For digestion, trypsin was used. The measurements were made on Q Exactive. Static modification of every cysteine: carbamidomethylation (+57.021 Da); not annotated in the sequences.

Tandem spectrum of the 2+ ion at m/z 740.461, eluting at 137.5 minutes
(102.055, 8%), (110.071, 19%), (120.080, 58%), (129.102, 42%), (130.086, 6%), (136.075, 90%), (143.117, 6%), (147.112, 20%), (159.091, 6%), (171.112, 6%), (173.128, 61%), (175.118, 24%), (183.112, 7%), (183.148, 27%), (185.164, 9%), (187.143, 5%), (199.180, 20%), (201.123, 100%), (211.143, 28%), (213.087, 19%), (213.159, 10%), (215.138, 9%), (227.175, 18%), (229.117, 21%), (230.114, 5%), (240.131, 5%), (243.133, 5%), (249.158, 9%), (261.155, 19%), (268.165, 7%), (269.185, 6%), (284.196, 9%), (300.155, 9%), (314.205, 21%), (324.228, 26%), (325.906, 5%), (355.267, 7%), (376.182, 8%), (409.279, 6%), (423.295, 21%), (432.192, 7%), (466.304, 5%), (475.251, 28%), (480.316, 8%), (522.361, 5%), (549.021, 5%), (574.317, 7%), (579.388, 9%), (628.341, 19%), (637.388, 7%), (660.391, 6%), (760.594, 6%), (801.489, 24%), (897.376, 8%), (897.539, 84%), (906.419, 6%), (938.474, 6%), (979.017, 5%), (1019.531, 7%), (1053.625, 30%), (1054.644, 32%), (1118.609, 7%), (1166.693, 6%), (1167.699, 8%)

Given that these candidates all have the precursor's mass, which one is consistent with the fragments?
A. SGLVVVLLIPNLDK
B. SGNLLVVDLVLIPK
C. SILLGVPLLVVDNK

Choice C, SILLGVPLLVVDNK. Matched b and y ion counts: 1 for A, 1 for B and 9 for C.

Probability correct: 0.99
Fragment annotation:
y1-H2O	129.102
y1-NH3	130.086
y1	147.112
a2	173.128
b2-H2O	183.112
b2	201.123
y2	261.155
int LLG	284.196
b3	314.205
int PLL	324.228
y3	376.182
b4-H2O	409.279
int VPLL	423.295
b5-H2O	466.304
y4	475.251
int PLLVV	522.361
y5	574.317
int PLLVVD	637.388
y8	897.539
y10	1053.625